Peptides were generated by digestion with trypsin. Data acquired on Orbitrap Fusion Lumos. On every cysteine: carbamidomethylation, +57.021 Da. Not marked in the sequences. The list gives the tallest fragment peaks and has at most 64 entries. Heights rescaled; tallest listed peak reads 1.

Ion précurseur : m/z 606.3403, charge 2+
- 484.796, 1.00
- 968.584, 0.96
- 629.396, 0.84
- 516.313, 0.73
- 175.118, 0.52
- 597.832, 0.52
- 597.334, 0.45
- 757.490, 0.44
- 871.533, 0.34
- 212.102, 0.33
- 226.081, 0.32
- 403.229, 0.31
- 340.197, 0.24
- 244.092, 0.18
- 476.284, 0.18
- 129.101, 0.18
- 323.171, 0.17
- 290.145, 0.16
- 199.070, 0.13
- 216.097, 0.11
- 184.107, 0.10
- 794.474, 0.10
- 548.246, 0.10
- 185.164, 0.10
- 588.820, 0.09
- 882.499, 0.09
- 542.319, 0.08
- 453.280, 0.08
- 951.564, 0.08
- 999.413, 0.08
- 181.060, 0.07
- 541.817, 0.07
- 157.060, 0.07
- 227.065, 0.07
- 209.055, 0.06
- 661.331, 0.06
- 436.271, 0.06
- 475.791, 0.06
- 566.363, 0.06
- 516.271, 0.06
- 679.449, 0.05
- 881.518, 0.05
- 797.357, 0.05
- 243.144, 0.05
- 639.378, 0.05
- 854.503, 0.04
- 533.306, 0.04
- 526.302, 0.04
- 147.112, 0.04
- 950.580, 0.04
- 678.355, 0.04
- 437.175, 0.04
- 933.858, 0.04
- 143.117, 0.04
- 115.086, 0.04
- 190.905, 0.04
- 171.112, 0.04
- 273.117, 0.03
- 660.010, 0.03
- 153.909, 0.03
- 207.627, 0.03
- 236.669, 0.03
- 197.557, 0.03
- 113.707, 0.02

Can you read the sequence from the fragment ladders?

A precursor at m/z 606.3403 with charge 2+ means a neutral mass of 1210.666 Da.

y ions in order from the C-terminus, measured from water plus a proton (19.018):
y1 175.118: +156.100 = R
y2 290.145: +115.027 = D
y3 403.229: +113.084 = L/I
y4 516.313: +113.084 = L/I
y5 629.396: +113.083 = L/I
y6 757.490: +128.094 = K
y7 871.533: +114.043 = N
y8 968.584: +97.051 = P
From the final y ion to the whole peptide (MH+): 243.09 = a gap that may be D + Q, or E + N, or G + W (this step gives no order)

What the steps support is (243.09 Da)PNKLLLDR; they leave the rest open. I and L are not distinguished.

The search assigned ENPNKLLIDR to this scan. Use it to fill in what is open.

243.09 = EN (calculated 243.086)
Its calculated mass is 1210.667 Da, and the precursor gives 1210.666.

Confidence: 0.99
Annotation:
- 175.118: y1
- 184.107: NP-CO internal
- 212.102: NP internal
- 216.097: a2
- 226.081: b2-H2O
- 227.065: b2-NH3
- 243.144: NK internal
- 244.092: b2
- 273.117: y2-NH3
- 290.145: y2
- 340.197: PNK internal
- 403.229: y3
- 436.271: y7(2+)
- 437.175: b4-H2O
- 453.280: PNKL internal
- 475.791: y8-H2O(2+)
- 476.284: y8-NH3(2+)
- 484.796: y8(2+)
- 516.313: y4
- 533.306: y9-NH3(2+)
- 541.817: y9(2+)
- 542.319: y9(2+) 13C
- 566.363: PNKLL internal
- 597.334: p-H2O(2+)
- 597.832: p-H2O(2+) 13C
- 629.396: y5
- 678.355: b6-H2O
- 679.449: PNKLLI internal
- 757.490: y6
- 854.503: y7-NH3
- 871.533: y7
- 950.580: y8-H2O
- 951.564: y8-NH3
- 968.584: y8